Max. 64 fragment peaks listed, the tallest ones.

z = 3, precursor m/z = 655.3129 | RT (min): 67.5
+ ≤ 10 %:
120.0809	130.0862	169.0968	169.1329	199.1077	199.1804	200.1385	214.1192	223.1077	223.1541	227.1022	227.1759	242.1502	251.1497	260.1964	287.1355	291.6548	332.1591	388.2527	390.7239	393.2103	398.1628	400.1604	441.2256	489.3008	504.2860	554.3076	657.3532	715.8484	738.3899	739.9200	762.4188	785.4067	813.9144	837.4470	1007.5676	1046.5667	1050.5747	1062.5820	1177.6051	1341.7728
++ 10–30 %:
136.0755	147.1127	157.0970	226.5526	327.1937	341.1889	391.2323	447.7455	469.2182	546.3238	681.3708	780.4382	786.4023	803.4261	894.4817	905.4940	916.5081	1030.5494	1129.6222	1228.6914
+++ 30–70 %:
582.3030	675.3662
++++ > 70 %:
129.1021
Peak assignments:
129.10,y1-H2O
136.08,Imm-Y
147.11,y1
391.23,y3
223.11,a2
120.08,Imm-F
1046.57,y9
130.09,y1-NH3
762.42,y6
1177.61,y10
Interpretation: YSPEFYMGNINEKPFK (very likely, 90%)
Mods: none | Theoretical neutral mass: 1962.9186 Da | Matched intensity: 24% | Bond coverage: 5 of 15 | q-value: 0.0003

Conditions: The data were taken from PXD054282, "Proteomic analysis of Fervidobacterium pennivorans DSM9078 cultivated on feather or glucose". The biological material was derived from Fervidobacterium pennivorans DSM 9078. The study asks which enzymes the thermophilic anaerobe Fervidobacterium pennivorans DSM 9078 uses to degrade chicken feather keratin. Cells were grown with feather or glucose as the sole carbon source, and both the cellular proteome and the exoproteome were analysed by label-free shotgun proteomics. Experimental condition: strain: DSM 9078; genome: CP003260. The proteins underwent trypsin digestion. The spectra were recorded on Orbitrap Exploris 480.